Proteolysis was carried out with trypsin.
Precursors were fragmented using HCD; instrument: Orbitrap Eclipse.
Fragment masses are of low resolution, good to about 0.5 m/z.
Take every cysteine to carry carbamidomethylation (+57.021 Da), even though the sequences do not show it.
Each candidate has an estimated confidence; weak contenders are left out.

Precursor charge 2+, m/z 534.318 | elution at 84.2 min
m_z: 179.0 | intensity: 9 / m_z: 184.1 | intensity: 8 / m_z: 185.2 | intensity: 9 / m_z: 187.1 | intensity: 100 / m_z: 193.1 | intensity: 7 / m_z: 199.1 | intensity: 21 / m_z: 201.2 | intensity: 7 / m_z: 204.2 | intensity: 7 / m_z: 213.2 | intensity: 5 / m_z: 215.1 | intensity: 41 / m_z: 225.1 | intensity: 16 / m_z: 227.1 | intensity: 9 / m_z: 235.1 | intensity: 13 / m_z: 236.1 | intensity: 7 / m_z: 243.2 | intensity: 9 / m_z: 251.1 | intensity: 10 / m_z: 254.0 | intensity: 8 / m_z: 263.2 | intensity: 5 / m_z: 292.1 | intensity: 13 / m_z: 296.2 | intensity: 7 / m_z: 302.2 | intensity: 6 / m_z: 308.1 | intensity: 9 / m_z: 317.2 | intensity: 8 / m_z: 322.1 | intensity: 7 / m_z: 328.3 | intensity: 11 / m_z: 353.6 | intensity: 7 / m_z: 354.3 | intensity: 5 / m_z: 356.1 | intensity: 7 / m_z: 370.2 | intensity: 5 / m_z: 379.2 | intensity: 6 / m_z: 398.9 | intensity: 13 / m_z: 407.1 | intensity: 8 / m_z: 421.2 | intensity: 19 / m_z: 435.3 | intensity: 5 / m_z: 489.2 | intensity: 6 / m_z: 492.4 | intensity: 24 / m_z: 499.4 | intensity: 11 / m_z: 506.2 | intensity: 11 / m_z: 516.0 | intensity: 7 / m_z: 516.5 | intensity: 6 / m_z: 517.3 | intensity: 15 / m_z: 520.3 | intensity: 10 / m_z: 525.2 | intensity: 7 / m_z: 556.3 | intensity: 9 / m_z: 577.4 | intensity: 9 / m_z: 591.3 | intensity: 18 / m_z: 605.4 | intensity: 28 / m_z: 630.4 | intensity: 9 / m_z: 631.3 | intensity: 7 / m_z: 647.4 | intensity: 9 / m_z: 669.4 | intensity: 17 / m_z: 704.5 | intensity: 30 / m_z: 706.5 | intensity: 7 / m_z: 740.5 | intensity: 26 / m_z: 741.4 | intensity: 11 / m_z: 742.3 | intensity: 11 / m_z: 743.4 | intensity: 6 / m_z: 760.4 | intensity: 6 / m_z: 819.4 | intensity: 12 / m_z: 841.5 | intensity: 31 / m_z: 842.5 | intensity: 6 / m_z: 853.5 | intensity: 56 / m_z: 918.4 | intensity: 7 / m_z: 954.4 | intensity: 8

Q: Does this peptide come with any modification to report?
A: None to report.

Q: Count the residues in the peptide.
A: Length: 10 residues.

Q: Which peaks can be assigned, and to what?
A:
y4: 499.4
y5: 556.3
y6: 669.4
y7: 740.5
y8: 853.5
b2: 215.1
b3: 328.3
b7: 706.5
b8: 819.4
b9: 918.4
a2: 187.1
y7 isotope: 741.4

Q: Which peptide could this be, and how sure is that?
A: TIIALGHLVM
Confidence: 0.99
Not ruled out: nothing close